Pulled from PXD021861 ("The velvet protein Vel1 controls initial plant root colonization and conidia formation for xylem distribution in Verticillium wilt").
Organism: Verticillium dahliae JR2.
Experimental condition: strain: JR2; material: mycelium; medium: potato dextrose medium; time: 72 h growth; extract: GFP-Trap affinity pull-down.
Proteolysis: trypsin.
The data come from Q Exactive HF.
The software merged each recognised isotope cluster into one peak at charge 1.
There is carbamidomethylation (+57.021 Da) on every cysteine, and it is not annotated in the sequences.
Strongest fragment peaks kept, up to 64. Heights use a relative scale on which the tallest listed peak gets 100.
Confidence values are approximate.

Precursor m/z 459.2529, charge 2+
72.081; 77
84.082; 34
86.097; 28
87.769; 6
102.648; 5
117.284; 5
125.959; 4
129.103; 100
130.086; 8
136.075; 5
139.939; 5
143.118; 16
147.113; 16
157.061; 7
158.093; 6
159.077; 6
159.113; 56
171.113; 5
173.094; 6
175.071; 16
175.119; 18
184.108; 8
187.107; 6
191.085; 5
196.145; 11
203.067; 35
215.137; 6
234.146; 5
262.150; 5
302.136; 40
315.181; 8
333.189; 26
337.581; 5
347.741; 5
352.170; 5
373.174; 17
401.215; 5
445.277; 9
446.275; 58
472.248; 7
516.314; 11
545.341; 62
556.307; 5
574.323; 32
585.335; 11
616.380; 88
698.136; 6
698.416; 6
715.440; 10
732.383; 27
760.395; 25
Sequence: SDVAVLASR
Estimated confidence: 0.90
Modified residues: none; Chemical formula: C38H68N12O14; Theoretical neutral mass: 916.4978 Da; Share of listed intensity explained: 56%; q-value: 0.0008
Peak labels: 175.12 (y1), 262.15 (y2), 333.19 (y3), 446.28 (y4), 545.34 (y5), 616.38 (y6), 715.44 (y7), 203.07 (b2), 302.14 (b3), 373.17 (b4), 472.25 (b5), 585.34 (b6), 158.09 (y1-NH3), 315.18 (y3-H2O), 698.42 (y7-NH3), 175.07 (a2), 143.12 (int(VA-CO)), 159.08 (int(AS)), 171.11 (int(VA)), 72.08 (Imm-V), 86.10 (Imm-L/I)